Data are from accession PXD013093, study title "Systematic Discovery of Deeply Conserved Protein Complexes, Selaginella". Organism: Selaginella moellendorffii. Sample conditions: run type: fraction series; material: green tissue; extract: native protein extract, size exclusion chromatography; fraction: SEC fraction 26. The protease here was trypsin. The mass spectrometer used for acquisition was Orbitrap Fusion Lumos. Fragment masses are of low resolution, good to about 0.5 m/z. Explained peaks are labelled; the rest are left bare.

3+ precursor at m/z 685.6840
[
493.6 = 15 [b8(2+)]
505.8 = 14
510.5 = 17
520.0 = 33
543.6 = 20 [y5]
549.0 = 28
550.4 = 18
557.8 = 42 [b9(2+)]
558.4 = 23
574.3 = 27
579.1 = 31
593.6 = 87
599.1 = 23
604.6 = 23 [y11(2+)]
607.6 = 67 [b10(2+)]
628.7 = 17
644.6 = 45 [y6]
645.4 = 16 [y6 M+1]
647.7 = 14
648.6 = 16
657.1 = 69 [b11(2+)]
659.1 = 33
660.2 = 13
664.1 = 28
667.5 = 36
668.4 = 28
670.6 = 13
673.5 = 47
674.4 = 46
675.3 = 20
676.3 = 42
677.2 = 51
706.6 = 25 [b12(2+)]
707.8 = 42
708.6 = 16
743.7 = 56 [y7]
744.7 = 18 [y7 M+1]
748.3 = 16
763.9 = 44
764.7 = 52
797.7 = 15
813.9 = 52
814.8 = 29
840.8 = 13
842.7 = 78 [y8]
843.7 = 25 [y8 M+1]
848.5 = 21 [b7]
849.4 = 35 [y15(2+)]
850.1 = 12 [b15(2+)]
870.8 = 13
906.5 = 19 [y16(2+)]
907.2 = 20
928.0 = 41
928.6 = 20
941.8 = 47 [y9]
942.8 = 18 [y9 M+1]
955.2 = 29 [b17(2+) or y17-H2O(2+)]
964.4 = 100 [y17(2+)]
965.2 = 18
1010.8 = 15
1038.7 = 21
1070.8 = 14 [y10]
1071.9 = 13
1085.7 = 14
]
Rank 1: KDDSTWDHEVVVTVSPLK
How sure: 0.99
Elemental formula: C91H143N23O31
Monoisotopic mass: 2054.0320 Da
Mass error: -0.9 ppm
Bond coverage: 11 of 17
Observed mass: 2054.030 Da
Residues whose order the peaks leave open: S4-D7, V14-S15, P16-K18